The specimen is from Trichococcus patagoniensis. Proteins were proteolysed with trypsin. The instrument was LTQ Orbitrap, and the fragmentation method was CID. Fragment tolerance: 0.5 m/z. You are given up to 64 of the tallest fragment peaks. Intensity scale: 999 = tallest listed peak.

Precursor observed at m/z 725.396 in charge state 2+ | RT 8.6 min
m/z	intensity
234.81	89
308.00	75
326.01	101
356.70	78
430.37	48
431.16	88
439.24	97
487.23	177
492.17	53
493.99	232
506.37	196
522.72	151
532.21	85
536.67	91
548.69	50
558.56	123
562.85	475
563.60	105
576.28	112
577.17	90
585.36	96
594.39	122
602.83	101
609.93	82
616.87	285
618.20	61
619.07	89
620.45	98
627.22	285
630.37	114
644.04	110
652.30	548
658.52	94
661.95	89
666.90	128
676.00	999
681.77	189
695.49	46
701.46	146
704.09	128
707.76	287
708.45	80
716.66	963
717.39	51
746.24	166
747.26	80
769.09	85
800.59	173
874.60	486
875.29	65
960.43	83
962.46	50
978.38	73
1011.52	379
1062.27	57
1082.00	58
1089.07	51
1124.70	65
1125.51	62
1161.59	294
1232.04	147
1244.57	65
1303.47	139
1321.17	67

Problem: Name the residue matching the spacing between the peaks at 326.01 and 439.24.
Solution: The distance between the peaks is 113.23, which fits the residue mass of leucine or isoleucine (L/I), 113.08.

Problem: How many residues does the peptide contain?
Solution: Number of residues: 14.

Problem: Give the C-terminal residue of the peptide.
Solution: Lysine (K)

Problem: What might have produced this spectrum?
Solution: VPELHKNNTGAAAK
Conf.: confident, 99%

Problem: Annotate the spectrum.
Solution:
| m/z | ion |
|---|---|
| 308.00 | b3-H2O |
| 326.01 | b3 |
| 439.24 | b4 |
| 506.37 | y10^2 |
| 562.85 | y11^2 |
| 576.28 | b5 |
| 616.87 | b12^2 |
| 618.20 | y12-H2O^2 |
| 627.22 | y12^2 |
| 652.30 | b13^2 |
| 676.00 | y13^2 |
| 704.09 | b6 |
| 716.66 | parent-H2O^2 |
| 746.24 | y8 |
| 747.26 | y8+i |
| 874.60 | y9 |
| 1011.52 | y10 |
| 1124.70 | y11 |
| 1161.59 | b11 |
| 1303.47 | b13 |

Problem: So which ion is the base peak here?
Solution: m/z 676.00 = y13^2; the last 13 residues (PELHKNNTGAAAK), charge 2+.

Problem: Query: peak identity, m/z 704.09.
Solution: Peak at m/z 704.09, assigned b6: the first 6 residues (VPELHK), charge 1+.

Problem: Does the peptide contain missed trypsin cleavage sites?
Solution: After K6; 1 in total.